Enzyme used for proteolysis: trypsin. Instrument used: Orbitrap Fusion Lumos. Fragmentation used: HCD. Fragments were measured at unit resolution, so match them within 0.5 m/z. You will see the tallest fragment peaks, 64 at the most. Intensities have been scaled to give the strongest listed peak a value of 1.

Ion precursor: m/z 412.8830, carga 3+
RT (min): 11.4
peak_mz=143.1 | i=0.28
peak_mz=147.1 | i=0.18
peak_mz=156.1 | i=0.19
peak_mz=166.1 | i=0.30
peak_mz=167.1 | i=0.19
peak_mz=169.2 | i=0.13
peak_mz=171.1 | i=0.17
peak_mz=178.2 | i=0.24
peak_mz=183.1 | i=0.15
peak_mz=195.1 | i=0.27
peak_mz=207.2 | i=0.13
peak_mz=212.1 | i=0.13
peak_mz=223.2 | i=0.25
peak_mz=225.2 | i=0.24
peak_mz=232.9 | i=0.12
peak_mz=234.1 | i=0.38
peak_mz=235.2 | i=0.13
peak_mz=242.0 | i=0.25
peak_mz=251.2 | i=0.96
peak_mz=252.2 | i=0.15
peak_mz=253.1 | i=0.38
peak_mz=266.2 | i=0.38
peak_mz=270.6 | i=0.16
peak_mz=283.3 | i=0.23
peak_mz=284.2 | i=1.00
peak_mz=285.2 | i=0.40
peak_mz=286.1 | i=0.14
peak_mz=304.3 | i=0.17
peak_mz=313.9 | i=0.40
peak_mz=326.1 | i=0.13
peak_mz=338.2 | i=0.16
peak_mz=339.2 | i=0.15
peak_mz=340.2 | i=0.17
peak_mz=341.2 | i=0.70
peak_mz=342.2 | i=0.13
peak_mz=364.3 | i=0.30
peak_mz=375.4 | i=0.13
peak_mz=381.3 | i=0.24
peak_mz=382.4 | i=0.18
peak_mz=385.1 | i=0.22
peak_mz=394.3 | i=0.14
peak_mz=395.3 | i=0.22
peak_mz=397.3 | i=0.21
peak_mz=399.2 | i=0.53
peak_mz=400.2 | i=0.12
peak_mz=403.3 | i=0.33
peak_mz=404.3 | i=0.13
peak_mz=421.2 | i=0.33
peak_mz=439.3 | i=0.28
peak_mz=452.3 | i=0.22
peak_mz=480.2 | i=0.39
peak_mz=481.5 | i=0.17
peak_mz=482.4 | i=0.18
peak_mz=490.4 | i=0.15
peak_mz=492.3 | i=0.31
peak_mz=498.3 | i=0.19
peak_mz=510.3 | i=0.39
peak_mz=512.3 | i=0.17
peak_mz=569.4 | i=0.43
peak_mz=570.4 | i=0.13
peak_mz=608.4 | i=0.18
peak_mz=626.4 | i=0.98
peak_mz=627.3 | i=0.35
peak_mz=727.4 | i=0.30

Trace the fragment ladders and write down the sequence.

A neutral mass of 1235.627 Da follows from the precursor at m/z 412.8830 with charge 3+.

The y-ion series, read from the C-terminus, with a start of 19.018 (water plus a proton):
y1 147.1: +128.1 = K/Q
y2 284.2: +137.1 = H
y3 399.2: +115.0 = D
y4 512.3: +113.1 = L/I
y5 569.4: +57.1 = G
y6 626.4: +57.0 = G
y7 727.4: +101.0 = T
Step from the final y ion to the whole peptide (MH+): 509.2 = an unresolved gap

The b series goes from the N-terminus, and its starting value is a proton (1.007):
b2 251.2: +250.2 = a mass that would fit C + F, or C + M(+15.99), or H + L/I, or S + Y
b3 338.2: +87.0 = S
b4 439.3: +101.1 = T
b5 510.3: +71.0 = A

What the steps support is <250.2>STATGGLDH(K/Q); they leave the rest open. Any L could be I.

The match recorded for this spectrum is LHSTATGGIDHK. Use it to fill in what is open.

LH weighs 250.143, for the gap of 250.2.
Its calculated mass is 1235.626 Da, and the precursor gives 1235.627.

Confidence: 0.99
Matched peaks: 147.1 -> y(1); 284.2 -> y(2); 399.2 -> y(3); 512.3 -> y(4); 569.4 -> y(5); 626.4 -> y(6); 313.9 -> y(6)²⁺; 727.4 -> y(7); 364.3 -> y(7)²⁺; 251.2 -> b(2); 338.2 -> b(3); 439.3 -> b(4); 510.3 -> b(5); 266.2 -> y(2)-H2O; 381.3 -> y(3)-H2O; 421.2 -> b(4)-H2O; 492.3 -> b(5)-H2O; 223.2 -> a(2); 400.2 -> y(3) 13C; 570.4 -> y(5) 13C; 627.3 -> y(6) 13C